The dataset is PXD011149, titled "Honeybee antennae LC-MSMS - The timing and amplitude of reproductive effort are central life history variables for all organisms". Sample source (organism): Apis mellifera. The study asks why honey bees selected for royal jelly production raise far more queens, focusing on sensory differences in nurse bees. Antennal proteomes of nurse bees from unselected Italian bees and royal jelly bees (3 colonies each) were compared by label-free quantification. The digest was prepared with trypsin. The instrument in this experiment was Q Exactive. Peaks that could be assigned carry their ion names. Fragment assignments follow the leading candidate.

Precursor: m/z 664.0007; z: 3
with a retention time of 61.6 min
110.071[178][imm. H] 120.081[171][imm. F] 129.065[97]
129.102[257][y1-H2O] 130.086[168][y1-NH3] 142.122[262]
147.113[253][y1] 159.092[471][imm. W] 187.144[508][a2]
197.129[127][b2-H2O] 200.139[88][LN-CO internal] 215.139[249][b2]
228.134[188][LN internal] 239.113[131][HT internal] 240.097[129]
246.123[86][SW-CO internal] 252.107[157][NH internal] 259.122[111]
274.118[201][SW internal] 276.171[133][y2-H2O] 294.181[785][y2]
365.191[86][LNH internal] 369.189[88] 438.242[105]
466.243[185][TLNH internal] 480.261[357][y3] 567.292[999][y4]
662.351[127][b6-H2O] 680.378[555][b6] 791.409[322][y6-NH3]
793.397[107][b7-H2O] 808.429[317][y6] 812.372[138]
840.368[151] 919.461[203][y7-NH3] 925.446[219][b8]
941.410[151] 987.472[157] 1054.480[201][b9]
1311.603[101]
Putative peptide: ITLNHTMNEQQISWFK (high)
Mods: none | Chemical formula: C89H136N24O26S | Intensity explained: 84% | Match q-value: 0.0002 | Taxon: Apis mellifera | Observed mass: 1988.980 Da | Order taken from the database: I1-T2, L3-T6, M7-N8, Q11-I12